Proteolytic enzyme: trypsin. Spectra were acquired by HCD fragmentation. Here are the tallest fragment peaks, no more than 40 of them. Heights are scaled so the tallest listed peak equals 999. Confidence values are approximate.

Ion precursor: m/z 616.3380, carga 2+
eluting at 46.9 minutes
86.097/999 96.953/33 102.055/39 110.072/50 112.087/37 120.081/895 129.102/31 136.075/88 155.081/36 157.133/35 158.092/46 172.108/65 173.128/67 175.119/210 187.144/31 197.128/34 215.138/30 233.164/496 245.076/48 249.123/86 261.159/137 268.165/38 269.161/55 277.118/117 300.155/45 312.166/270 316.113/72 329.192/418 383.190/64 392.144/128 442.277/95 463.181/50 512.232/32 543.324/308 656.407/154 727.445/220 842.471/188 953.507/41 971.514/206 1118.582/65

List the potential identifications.
IFEDAITIPGR, secure, 99%

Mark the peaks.
- y1, 175.119
- y3, 329.192
- y4, 442.277
- y5, 543.324
- y6, 656.407
- y7, 727.445
- y8, 842.471
- y9, 971.514
- y10, 1118.582
- b2, 261.159
- y1-NH3, 158.092
- y3-NH3, 312.166
- y9-H2O, 953.507
- a2, 233.164
- int. PG, 155.081
- int. IT-CO, 187.144
- int. IT-H2O, 197.128
- int. IT, 215.138
- int. ED, 245.076
- int. FE-CO, 249.123
- int. IPG, 268.165
- int. FE, 277.118
- int. DAI, 300.155
- int. EDA, 316.113
- int. FED, 392.144
- int. FEDA, 463.181
- imm. L/I, 86.097
- imm. E, 102.055
- imm. R-NH3, 112.087
- imm. F, 120.081

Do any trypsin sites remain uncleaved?
None were missed.

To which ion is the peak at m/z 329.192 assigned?
mz=329.192; ion=y3; description=the last 3 residues (PGR), charge 1+

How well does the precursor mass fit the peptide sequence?
We calculate m/z 616.3377, so the error is +0.5 ppm.

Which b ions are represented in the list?
b2.